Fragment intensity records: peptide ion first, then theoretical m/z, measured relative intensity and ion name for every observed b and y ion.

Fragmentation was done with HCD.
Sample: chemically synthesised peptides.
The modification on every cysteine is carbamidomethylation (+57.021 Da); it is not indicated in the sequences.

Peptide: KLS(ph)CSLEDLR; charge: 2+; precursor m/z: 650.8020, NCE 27
175.119[60] = y(1)
242.186[180] = b(2)
288.203[999] = y(2)
403.230[40] = y(3)
409.185[20] = b(3)
532.273[40] = y(4)
645.357[40] = y(5)
656.247[10] = b(5)
732.389[80] = y(6)
769.331[10] = b(6)
892.419[190] = y(7)
1013.401[310] = b(8)
1059.418[100] = y(8)
1126.485[10] = b(9)
1172.502[30] = y(9)

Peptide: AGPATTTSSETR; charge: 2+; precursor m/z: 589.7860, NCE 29
129.066[20] = b(2)
175.119[30] = y(1)
226.119[300] = b(3)
276.167[50] = y(2)
297.156[170] = b(4)
398.203[90] = b(5)
405.209[20] = y(3)
492.241[100] = y(4)
499.251[30] = b(6)
525.757[999] = y(10)++
554.267[140] = y(11)++
579.273[240] = y(5)
600.299[20] = b(7)
680.321[430] = y(6)
781.369[719] = y(7)
882.416[839] = y(8)
953.453[220] = y(9)
1050.506[30] = y(10)

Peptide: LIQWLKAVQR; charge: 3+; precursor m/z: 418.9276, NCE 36
175.119[360] = y(1)
227.175[60] = b(2)
301.193[120] = y(5)++
303.178[100] = y(2)
355.234[50] = b(3)
357.735[70] = y(6)++
402.246[270] = y(3)
450.774[80] = y(7)++
473.283[999] = y(4)
514.804[60] = y(8)++
571.346[20] = y(9)++
601.378[939] = y(5)
714.462[779] = y(6)
900.541[360] = y(7)

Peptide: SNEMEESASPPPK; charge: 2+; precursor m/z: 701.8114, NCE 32
147.113[20] = y(1)
202.082[440] = b(2)
244.166[120] = y(2)
331.125[470] = b(3)
341.218[280] = y(3)
438.271[999] = y(4)
462.165[50] = b(4)
525.303[190] = y(5)
591.208[40] = b(5)
596.340[80] = y(6)
683.372[300] = y(7)
720.250[20] = b(6)
812.415[350] = y(8)
941.457[460] = y(9)
1072.498[300] = y(10)
1201.541[120] = y(11)

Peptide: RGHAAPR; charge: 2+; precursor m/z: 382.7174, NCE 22
175.119[410] = y(1)
214.130[30] = b(2)
247.135[80] = b(5)++
272.172[140] = y(2)
276.156[180] = y(5)++
295.662[80] = b(6)++
304.667[140] = y(6)++
343.209[100] = y(3)
351.189[30] = b(3)
414.246[160] = y(4)
422.226[140] = b(4)
493.263[999] = b(5)
551.305[190] = y(5)
590.316[310] = b(6)
608.326[779] = y(6)

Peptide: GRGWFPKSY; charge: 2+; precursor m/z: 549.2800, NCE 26
182.081[70] = y(1)
214.130[20] = b(2)
269.113[270] = y(2)
302.653[30] = b(5)++
351.180[160] = b(6)++
397.208[40] = y(3)
415.227[130] = b(7)++
457.231[70] = b(4)
458.743[529] = b(8)++
494.261[210] = y(4)
604.299[999] = b(5)
641.329[20] = y(5)
701.352[30] = b(6)
829.447[330] = b(7)
884.430[10] = y(7)

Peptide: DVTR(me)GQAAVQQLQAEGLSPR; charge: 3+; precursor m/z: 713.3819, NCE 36
175.119[130] = y(1)
272.172[290] = y(2)
359.204[270] = y(3)
371.696[160] = b(7)++
407.214[240] = b(8)++
456.749[70] = b(9)++
520.778[40] = b(10)++
529.309[619] = y(5)
584.807[190] = b(11)++
641.349[60] = b(12)++
658.352[440] = y(6)
671.347[70] = b(6)
729.389[919] = y(7)
742.384[360] = b(7)
813.421[999] = b(8)
857.448[999] = y(8)
912.490[989] = b(9)
970.532[539] = y(9)
1040.548[410] = b(10)
1098.590[310] = y(10)
1168.607[230] = b(11)
1226.649[160] = y(11)

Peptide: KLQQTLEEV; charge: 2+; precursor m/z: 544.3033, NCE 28
118.086[599] = y(1)
242.186[60] = b(2)
247.129[210] = y(2)
300.179[60] = b(5)++
370.245[130] = b(3)
376.171[80] = y(3)
498.303[100] = b(4)
599.351[260] = b(5)
712.435[509] = b(6)
841.478[999] = b(7)
970.520[729] = b(8)

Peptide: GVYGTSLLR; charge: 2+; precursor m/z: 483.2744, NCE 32
157.097[180] = b(2)
175.119[190] = y(1)
288.203[60] = y(2)
295.187[10] = y(5)++
320.160[20] = b(3)
377.182[20] = b(4)
401.287[90] = y(3)
405.229[50] = y(7)++
488.319[230] = y(4)
589.367[320] = y(5)
646.388[999] = y(6)
791.430[130] = b(8)
809.452[879] = y(7)

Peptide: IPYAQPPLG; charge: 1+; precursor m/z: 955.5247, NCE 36
189.123[40] = y(2)
211.144[270] = b(2)
286.176[529] = y(3)
374.207[100] = b(3)
383.229[999] = y(4)
445.245[140] = b(4)
573.303[50] = b(5)

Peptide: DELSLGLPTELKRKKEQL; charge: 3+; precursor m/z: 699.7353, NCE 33
132.102[10] = y(1)
245.077[999] = b(2)
259.153[30] = y(4)++
260.160[30] = y(2)
358.161[150] = b(3)
389.203[10] = y(3)
445.193[90] = b(4)
517.298[30] = y(4)
521.840[20] = y(8)++
586.362[20] = y(9)++
636.885[30] = y(10)++
645.393[20] = y(5)
685.412[679] = y(11)++
741.954[90] = y(12)++
770.464[420] = y(13)++
801.494[40] = y(6)
827.007[170] = y(14)++
870.523[280] = y(15)++
927.065[80] = y(16)++
929.589[30] = y(7)
1042.673[30] = y(8)
1171.716[20] = y(9)
1272.763[20] = y(10)
1369.816[40] = y(11)